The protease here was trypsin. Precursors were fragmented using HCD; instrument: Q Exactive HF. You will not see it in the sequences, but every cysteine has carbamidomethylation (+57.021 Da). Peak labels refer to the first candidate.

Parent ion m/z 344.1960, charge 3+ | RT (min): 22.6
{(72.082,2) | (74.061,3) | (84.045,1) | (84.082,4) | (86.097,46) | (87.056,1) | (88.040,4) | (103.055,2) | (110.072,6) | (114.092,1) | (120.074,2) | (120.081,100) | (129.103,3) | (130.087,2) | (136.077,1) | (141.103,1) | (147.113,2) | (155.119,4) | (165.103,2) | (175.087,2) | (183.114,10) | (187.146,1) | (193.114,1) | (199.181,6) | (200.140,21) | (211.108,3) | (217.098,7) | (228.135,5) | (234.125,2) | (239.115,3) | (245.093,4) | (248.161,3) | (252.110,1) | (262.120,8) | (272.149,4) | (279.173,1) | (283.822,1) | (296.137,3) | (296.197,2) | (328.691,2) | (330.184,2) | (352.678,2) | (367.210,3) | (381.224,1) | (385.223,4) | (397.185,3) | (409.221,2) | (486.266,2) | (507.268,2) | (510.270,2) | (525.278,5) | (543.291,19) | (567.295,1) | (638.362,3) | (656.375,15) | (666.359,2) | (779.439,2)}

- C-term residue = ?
  Residue: lysine (K).

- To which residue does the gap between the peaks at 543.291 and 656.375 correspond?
  Between the peaks lies a gap of 113.084, matching leucine or isoleucine (L/I), for which the residue mass is 113.084.

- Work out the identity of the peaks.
  y1^2: 74.061
imm(K-NH3): 84.082
imm(L/I): 86.097
imm(N): 87.056
imm(H): 110.072
imm(F): 120.081
y1-H2O: 129.103
y1-NH3: 130.087
y1: 147.113
y3^2: 193.114
internal NI-CO: 200.140
internal NI: 228.135
a2: 234.125
internal TH: 239.115
b2-NH3: 245.093
y2: 248.161
b2: 262.120
y5^2: 272.149
internal GTH: 296.137
y6^2: 328.691
y3-H2O: 367.210
y3: 385.223
internal GTHT: 397.185
internal LGTH: 409.221
y4: 486.266
y5-H2O: 525.278
y5: 543.291
y6-H2O: 638.362
y6: 656.375

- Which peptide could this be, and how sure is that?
  FNILGTHTK (99%)